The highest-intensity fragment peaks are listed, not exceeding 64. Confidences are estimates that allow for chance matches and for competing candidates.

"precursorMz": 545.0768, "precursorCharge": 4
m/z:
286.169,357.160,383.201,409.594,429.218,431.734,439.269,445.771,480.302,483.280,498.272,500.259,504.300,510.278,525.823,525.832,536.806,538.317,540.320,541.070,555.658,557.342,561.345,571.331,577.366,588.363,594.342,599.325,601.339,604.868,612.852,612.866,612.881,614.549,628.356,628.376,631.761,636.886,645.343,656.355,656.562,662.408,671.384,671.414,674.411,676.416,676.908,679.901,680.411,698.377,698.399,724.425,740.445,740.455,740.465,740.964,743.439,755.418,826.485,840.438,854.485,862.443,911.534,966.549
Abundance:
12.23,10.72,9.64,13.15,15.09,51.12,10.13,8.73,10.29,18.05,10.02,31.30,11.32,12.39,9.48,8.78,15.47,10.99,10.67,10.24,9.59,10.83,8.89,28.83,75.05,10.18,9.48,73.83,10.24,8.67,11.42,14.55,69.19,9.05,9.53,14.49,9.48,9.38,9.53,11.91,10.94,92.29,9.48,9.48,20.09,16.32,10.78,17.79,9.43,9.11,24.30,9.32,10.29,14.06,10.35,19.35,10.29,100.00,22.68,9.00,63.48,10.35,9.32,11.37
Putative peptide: SANRAVVGVVAGGGRIDKPILK
Estimated probability: 90%
Next best: none
Modifications: none
Theoretical neutral mass: 2176.2804 Da
Precursor mass error: -1.1 ppm
Protein match: Large ribosomal subunit protein uL2 (Rpl8, P62918)
Neutral mass: 2176.278 Da
Fragment assignments: 429.218 b4 | 500.259 b5 | 571.331 a6 | 577.366 y11^2+ | 599.325 b6 | 612.881 y12^2+ | 662.408 y13^2+ | 698.399 b7 | 740.455 y15^2+ | 740.964 y15^2+ M+1 | 755.418 b8 | 854.485 b9

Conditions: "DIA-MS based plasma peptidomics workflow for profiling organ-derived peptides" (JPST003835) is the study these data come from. The origin of the sample is Mus musculus. Conditions of this sample: material: liver; extract: endogenous peptide extract. No protease step here; the peptides were measured undigested. For these measurements the instrument was timsTOF HT.